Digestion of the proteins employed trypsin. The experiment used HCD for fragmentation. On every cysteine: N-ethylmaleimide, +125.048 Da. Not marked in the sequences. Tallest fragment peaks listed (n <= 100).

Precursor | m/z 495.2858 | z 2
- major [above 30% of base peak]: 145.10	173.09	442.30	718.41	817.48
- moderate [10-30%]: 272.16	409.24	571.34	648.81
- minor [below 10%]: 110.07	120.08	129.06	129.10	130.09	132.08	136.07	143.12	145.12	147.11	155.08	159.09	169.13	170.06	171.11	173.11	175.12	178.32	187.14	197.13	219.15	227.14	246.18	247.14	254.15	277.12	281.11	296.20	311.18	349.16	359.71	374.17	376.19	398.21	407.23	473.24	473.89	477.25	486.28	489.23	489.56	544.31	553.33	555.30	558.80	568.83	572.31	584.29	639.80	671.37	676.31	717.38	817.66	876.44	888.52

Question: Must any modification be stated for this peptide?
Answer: No, none to report.

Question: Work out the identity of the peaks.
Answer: 147.11 [y1 +K] | 246.18 [y2 +V] | 442.30 [y4 +PV] | 571.34 [y5 +E] | 718.41 [y6 +F] | 359.71 [y6++] | 817.48 [y7 +V] | 409.24 [y7++] | 888.52 [y8 +A] | 173.09 [b2 +TA] | 272.16 [b3 +V] | 129.10 [y1-H2O] | 130.09 [y1-NH3] | 553.33 [y5-H2O] | 155.08 [b2-H2O] | 254.15 [b3-H2O] | 145.10 [a2] | 486.28 [parent-H2O++] | 143.12 [internal AV-CO] | 169.13 [internal PV-CO] | 171.11 [internal AV] | 197.13 [internal PV] | 219.15 [internal VF-CO] | 247.14 [internal VF] | 277.12 [internal FE] | 296.20 [internal PVV] | 374.17 [internal FEP] | 376.19 [internal VFE] | 473.24 [internal VFEP] | 120.08 [immonium F]

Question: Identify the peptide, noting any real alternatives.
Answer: TAVFEPVVK
P(correct): 0.99
Could also be: none

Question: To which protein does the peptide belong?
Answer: Ran-specific GTPase-activating protein (Rt10032_c01g0061, A0A511K989, Rhodotorula toruloides), residues 16 to 24; number of other genes with the same peptide: 2.

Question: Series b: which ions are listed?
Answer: b2 and b3.